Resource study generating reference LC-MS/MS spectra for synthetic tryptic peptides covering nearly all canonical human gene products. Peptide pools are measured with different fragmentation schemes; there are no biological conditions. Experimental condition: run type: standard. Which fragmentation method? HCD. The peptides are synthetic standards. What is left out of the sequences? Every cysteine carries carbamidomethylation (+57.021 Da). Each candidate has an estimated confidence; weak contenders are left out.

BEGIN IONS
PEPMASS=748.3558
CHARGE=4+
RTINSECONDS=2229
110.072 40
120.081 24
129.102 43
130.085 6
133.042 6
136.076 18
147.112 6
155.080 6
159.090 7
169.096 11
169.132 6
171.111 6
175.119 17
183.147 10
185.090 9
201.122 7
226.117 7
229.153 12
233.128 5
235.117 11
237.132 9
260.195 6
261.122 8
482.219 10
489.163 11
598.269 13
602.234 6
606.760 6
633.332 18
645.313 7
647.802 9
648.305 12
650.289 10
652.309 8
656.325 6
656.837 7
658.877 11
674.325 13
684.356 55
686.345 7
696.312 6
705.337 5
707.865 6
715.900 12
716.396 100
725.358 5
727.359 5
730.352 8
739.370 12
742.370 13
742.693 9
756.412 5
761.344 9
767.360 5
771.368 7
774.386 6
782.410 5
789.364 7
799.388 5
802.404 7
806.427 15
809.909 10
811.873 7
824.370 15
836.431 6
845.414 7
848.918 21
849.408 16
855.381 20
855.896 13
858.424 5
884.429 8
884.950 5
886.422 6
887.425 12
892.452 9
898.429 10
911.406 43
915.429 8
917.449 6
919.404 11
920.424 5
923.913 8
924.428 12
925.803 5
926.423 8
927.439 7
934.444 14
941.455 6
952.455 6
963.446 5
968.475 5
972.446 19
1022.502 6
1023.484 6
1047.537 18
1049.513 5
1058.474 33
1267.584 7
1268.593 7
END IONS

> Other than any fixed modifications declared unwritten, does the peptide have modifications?
Modifications to report: none.

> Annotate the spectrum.
110.072 [H immonium], 120.081 [F immonium], 133.042 [C(cam) immonium], 136.076 [Y immonium], 175.119 [y1], 482.219 [y3], 598.269 [y10^2], 647.802 [y11^2], 648.305 [y11^2 iso1], 656.325 [b6-18], 674.325 [b6], 696.312 [y5], 767.360 [y6], 771.368 [b7], 811.873 [y15^2], 824.370 [y7], 848.918 [b16^2], 855.381 [y16^2], 898.429 [b17^2], 911.406 [y8], 923.913 [y17^2], 934.444 [b8], 963.446 [y18-18^2], 972.446 [y18^2], 1047.537 [b9], 1058.474 [y9]

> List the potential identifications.
KMQAQSPYLPHSGGVDVHFSGAVDCFR
Estimated confidence: 0.99
Not ruled out: none

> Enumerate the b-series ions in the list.
b6, b7, b8, b9, b16 and b17.